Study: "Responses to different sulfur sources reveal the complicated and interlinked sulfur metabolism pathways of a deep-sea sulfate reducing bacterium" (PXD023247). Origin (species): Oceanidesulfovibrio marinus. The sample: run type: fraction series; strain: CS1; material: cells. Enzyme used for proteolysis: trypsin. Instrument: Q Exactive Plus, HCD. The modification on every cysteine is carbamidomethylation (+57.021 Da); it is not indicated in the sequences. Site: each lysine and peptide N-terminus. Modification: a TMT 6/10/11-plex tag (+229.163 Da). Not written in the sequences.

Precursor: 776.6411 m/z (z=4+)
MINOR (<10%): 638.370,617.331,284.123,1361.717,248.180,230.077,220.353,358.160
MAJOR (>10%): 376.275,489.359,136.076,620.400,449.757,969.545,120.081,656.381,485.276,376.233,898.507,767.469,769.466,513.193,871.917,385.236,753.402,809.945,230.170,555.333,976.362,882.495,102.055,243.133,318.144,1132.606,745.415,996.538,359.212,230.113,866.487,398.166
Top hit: EPVTLEAYTQPGENDAYNDFMLK
Estimated confidence: 0.99
Modifications: only the fixed ones; Error: +2.9 ppm; Backbone bonds with an ion: 14 of 22; Neutral mass: 3102.535 Da
Peak labels: 102.055 [E immonium], 120.081 [F immonium], 136.076 [Y immonium], 230.077 [int ND], 230.113 [int TQ], 230.170 [whole tag], 243.133 [int LE], 284.123 [int PGE], 359.212 [b1], 376.275 [y1], 398.166 [int PGEN], 489.359 [y2], 513.193 [int PGEND], 555.333 [b3], 620.400 [y3], 638.370 [b4-H2O], 656.381 [b4], 767.469 [y4], 769.466 [b5], 871.917 [y13²⁺], 882.495 [y5], 898.507 [b6], 969.545 [b7], 996.538 [y6], 1132.606 [b8], 1361.717 [b10]